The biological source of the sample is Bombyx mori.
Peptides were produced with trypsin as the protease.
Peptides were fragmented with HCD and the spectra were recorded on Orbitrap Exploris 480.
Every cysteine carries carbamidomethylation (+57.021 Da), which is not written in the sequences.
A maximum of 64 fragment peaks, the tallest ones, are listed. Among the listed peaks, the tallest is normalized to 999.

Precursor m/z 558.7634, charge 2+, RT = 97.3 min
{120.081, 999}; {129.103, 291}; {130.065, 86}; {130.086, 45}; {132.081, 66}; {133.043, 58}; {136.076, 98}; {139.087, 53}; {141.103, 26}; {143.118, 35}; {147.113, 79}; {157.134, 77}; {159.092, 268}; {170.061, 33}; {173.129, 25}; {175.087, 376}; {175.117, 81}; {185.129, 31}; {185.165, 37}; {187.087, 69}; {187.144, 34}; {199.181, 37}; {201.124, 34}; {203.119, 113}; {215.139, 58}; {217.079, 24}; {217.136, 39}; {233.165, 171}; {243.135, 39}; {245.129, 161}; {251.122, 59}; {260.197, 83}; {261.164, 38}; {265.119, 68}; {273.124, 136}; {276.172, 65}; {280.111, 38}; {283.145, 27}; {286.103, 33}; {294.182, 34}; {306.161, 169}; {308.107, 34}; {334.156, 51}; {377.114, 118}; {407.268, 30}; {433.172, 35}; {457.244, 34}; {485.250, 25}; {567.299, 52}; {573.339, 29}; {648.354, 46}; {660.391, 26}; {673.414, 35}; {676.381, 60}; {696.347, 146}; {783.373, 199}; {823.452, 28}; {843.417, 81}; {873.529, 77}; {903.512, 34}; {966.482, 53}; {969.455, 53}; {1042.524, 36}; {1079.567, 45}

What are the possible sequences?
FWSECFKL, secure

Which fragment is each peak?
mz,ion
120.081,Imm-F
133.043,Imm-C(cam)
159.092,Imm-W
260.197,y2
306.161,a2
334.156,b2
377.114,SEC internal
407.268,y3
567.299,y4
696.347,y5
783.373,y6
969.455,y7

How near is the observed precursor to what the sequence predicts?
The mass error is +1.1 ppm, as the calculated m/z is 558.7628.

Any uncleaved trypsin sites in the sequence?
1, located after K7.

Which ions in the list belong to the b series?
b2.

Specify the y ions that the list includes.
y2, y3, y4, y5, y6 and y7.